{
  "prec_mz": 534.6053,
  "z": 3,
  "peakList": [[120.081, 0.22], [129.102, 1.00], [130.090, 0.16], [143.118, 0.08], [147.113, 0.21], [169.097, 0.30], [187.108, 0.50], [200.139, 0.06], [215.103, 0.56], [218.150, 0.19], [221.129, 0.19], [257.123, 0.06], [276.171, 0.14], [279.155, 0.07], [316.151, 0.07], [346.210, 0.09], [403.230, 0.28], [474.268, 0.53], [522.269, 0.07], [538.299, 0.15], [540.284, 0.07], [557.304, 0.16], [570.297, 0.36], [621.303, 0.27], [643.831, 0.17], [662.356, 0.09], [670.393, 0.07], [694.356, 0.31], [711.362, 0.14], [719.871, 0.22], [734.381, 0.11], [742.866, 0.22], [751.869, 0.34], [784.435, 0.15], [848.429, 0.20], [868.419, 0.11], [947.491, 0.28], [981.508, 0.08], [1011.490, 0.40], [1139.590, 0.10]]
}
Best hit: VDTFKYNLM[+15.9949]AGGAAK [0.99]
Monoisotopic mass: 1600.7919 Da
Precursor error: +1.3 ppm
Explained intensity: 89%
Protein's organism: Xenopus laevis
Marked peaks:
y1 147.113
y2 218.150
y4 346.210
y5 403.230
y6 474.268
y7 621.303
y8 734.381
y9 848.429
y10 1011.490
y11 1139.590
y11^2 570.297
y12^2 643.831
y13^2 694.356
y14^2 751.869
b2 215.103
b3 316.151
b7 868.419
b8 981.508
y1-H2O 129.102
y2-H2O 200.139
y7-CH4SO 557.304
y8-CH4SO 670.393
y9-CH4SO 784.435
y10-CH4SO 947.491
y11-CH4SO^2 538.299
y13-CH4SO^2 662.356
y14-CH4SO^2 719.871
y14-H2O^2 742.866
a2 187.108
int(AGGA) 257.123
int(FK) 276.171
int(TFKY) 540.284
imm. F 120.081

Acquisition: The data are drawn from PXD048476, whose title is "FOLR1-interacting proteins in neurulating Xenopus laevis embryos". Sample species: Xenopus laevis. Stage 16 embryo lysates; FOLR1 immunoprecipitation with cross-linked protein G beads; short SDS-PAGE run; in-gel trypsin digestion; nanoLC C18 separation on Q Exactive Plus; top 15 HCD data-dependent acquisition; X! Tandem search. Proteins were subjected to digestion with trypsin.